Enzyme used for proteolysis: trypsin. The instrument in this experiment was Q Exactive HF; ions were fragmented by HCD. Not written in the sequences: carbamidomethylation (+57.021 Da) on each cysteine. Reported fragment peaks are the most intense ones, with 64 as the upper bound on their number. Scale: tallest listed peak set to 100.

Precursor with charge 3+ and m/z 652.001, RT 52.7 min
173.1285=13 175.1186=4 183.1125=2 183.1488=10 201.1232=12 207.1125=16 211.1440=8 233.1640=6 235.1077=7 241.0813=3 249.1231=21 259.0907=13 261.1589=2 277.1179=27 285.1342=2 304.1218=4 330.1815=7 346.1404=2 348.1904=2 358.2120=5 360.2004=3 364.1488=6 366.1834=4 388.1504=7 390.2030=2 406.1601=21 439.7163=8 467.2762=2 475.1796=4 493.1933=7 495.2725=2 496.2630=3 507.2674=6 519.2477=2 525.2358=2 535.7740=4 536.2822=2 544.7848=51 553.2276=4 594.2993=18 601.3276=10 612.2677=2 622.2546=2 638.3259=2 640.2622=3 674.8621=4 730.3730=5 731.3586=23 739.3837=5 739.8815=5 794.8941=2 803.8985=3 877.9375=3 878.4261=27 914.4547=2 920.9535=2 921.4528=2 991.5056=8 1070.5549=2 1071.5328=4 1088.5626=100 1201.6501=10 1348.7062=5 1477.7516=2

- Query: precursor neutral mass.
  1952.981 Da [(m/z − 1.00728) × 3].

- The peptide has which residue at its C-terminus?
  R (arginine).

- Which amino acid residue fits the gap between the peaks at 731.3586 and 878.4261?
  Here the gap is 147.0675, a match for phenylalanine (F) with its residue mass of 147.0684.

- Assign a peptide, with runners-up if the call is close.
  {"ISFEEFLPIFHSFGQR": "confident"}

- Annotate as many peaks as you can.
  {"175.1186": "y1 +R", "360.2004": "y3 +GQ", "507.2674": "y4 +F", "594.2993": "y5 +S", "731.3586": "y6 +H", "366.1834": "y6++", "878.4261": "y7 +F", "439.7163": "y7++", "991.5056": "y8 +I", "496.2630": "y8++", "1088.5626": "y9 +P", "544.7848": "y9++", "1201.6501": "y10 +L", "601.3276": "y10++", "1348.7062": "y11 +F", "674.8621": "y11++", "1477.7516": "y12 +E", "739.3837": "y12++", "803.8985": "y13++ +E", "920.9535": "y15++ +SF", "201.1232": "b2 +IS", "348.1904": "b3 +F", "1070.5549": "y9-H2O", "1071.5328": "y9-NH3", "535.7740": "y9-H2O++", "730.3730": "y12-H2O++", "794.8941": "y13-H2O++", "183.1125": "b2-H2O", "330.1815": "b3-H2O", "173.1285": "a2", "183.1488": "internal LP-CO", "207.1125": "internal SF-CO", "211.1440": "internal LP", "233.1640": "internal FL-CO", "235.1077": "internal SF", "241.0813": "internal EE-H2O", "249.1231": "internal FE-CO", "259.0907": "internal EE", "261.1589": "internal FL", "277.1179": "internal FE", "285.1342": "internal FH", "346.1404": "internal SFE-H2O", "358.2120": "internal FLP", "364.1488": "internal SFE", "388.1504": "internal FEE-H2O", "390.2030": "internal EFL", "406.1601": "internal FEE", "493.1933": "internal SFEE", "495.2725": "internal PIFH", "519.2477": "internal EEFL", "553.2276": "internal FEEF", "739.8815": "y12++ iso1", "921.4528": "y15++ iso1"}